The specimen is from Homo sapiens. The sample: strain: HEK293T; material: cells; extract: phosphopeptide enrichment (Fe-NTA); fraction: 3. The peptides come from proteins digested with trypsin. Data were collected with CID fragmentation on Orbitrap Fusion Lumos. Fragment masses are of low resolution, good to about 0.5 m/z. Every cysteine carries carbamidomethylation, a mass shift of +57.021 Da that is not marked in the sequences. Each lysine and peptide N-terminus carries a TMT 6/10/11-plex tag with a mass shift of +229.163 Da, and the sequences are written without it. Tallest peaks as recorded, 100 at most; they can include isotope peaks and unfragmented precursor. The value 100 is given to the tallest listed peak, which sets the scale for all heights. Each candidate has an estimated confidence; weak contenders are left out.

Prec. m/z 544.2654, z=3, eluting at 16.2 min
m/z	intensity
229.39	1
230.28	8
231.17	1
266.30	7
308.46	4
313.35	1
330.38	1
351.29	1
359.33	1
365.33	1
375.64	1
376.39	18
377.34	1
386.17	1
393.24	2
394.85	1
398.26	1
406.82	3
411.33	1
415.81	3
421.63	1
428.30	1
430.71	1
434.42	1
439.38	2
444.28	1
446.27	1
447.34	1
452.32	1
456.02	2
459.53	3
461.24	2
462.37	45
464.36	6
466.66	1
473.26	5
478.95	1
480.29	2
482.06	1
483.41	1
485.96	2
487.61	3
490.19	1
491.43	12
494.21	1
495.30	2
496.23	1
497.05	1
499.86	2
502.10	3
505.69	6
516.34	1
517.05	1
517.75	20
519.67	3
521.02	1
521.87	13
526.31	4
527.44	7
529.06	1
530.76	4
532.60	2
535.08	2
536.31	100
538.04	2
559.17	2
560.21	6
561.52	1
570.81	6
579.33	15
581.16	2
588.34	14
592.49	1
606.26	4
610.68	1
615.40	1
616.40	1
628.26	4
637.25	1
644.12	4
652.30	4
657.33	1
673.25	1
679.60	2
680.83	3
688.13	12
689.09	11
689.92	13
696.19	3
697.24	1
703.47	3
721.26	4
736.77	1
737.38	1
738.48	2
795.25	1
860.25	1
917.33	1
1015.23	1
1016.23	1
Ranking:
1. YS[Phospho]PPRDDDK 99%
Elemental formula: C62[13C]8H110N15[15N]2O25P
Mass error: -3.8 ppm
Intensity explained: 57%
Precursor neutral mass: 1629.774 Da
Fragment annotation: 376.39 [y(1)] | 377.34 [y(1) isotope] | 393.24 [b(1)] | 406.82 [b(5)-H3PO4 2+] | 462.37 [b(2)-H3PO4] | 464.36 [b(6)-H3PO4 2+] | 473.26 [y(2)-H2O] | 491.43 [y(2)] | 521.87 [b(7)-H3PO4 2+] | 536.31 [y(7) 2+] | 560.21 [b(2)] | 579.33 [b(8)-H3PO4 2+] | 588.34 [y(3)-H2O] | 606.26 [y(3)] | 628.26 [b(8) 2+] | 721.26 [y(4)]